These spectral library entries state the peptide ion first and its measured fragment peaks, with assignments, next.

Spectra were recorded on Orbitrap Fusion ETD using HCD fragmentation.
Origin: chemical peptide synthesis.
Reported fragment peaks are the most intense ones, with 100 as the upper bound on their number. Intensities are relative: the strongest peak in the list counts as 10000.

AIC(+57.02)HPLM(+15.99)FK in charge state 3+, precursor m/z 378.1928
110.071;3545 "Imm-H", 120.081;1517 "Imm-F", 129.102;2152 "y1-18"
130.086;842 "y1-17", 131.118;606, 133.043;675 "Imm-C(cam)"
136.076;426, 138.055;172, 147.113;1505 "y1"
147.125;128, 155.082;136, 157.097;167
157.133;10000 "a2", 166.061;519, 175.119;653
179.093;204, 183.112;174, 183.149;439
185.128;946 "b2", 197.128;171, 199.107;354
203.118;331, 207.087;790, 211.144;886
215.139;134, 225.080;711, 227.103;387
232.140;184, 235.119;190, 246.126;338
249.161;156, 252.091;187, 253.075;2532
257.096;404, 267.116;287, 270.101;2365
272.171;142, 274.122;497, 276.173;401 "y2-18"
277.152;133 "y2-17", 280.086;375, 281.070;4785
294.181;2217 "y2", 298.057;187, 298.096;8506
300.095;143, 302.160;411, 310.175;343
320.170;543, 326.180;778 "y5^2+", 330.194;344
331.207;129, 333.157;139, 358.179;2499 "int. PLM(+15.99)"
362.709;582 "y6-64^2+", 363.215;139 "y6-64^2+ M+1", 394.709;1752 "y6^2+"
395.152;145 "int. C(+57.02)HP", 411.181;844 "int. IC(+57.02)H", 416.260;176
433.720;143, 434.214;882, 441.211;1338 "y3"
442.282;299, 442.725;1699 "y7-64^2+", 459.261;177
465.720;491, 466.213;869 "y7-17^2+", 474.724;2668 "y7^2+"
477.257;150, 489.298;129, 490.301;706 "y4-64"
499.268;195 "y8-64^2+", 505.245;638 "int. PLM(+15.99)F", 508.234;530 "int. IC(+57.02)HP"
516.773;337, 517.273;1198, 517.803;966
523.260;307, 528.282;462, 529.348;1044
531.271;175 "y8^2+", 531.766;303, 554.300;1136 "y4"
569.340;351, 570.334;601, 587.354;6792 "y5-64"
591.270;172, 625.297;382, 633.343;538
642.319;698, 651.352;8999 "y5", 655.270;359
657.375;186, 658.388;1368, 706.406;464
724.414;374 "y6-64", 770.401;456, 788.415;618 "y6"
884.441;145 "y7-64"
Conf.: firm, 99%

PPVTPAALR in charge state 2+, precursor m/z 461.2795
102.055;215, 110.071;733, 120.081;2535
126.055;780, 129.102;1427, 130.086;444
133.043;103, 136.076;524, 141.102;102 "int. PA-28"
143.118;105, 147.113;917, 155.081;459
157.134;242 "int. AL-28", 158.092;342 "y1-17", 159.076;124
165.102;848, 167.117;609 "a2", 169.098;359 "int. PA"
169.133;3789 "int. PV-28", 173.128;261 "int. VT-28", 175.119;1478 "y1"
178.222;108, 185.128;122 "int. AL", 186.090;107
186.124;256, 187.107;100, 191.118;194
195.112;764 "b2", 197.128;3139 "int. PV", 201.122;466 "int. VT"
204.134;911, 235.119;2063, 235.144;104
240.097;275, 240.134;119 "int. PAA", 246.128;103
251.150;200, 254.150;439, 258.108;114
260.197;409, 264.168;748 "y5^2+", 271.177;123 "y2-17"
272.173;429, 276.132;191, 280.166;332 "int. PVT-18"
294.181;971 "b3", 298.175;2557 "int. PVT", 305.688;301 "y6-18^2+"
314.691;617 "y6^2+", 331.208;123, 332.192;161
348.202;1367, 351.203;345, 353.219;105 "int. PAAL"
355.221;227 "y7-18^2+", 374.179;105, 375.716;111
377.217;400 "b4-18", 392.228;623, 395.229;1072 "b4"
403.748;1914 "y8-18^2+", 412.703;106, 412.752;7736 "y8^2+"
426.195;114, 426.739;206, 430.278;445 "y4"
433.292;236, 439.266;563, 443.224;2873
452.278;488 "precursor-18^2+", 456.318;215, 503.258;208
504.264;221, 504.782;210, 510.299;378 "y5-17"
527.235;132, 527.329;8839 "y5", 552.804;257
553.309;871, 584.353;1254, 628.255;123
628.377;8630 "y6", 634.359;489 "b7", 640.375;582
649.300;317, 659.350;232, 679.329;108
680.316;160, 699.439;101, 709.440;114 "y7-18"
727.445;4773 "y7", 747.442;208 "b8", 780.469;321
806.478;103, 807.485;165, 823.422;103
824.314;116, 824.498;10000 "y8", 845.414;210
852.482;284
Conf.: firm, 99%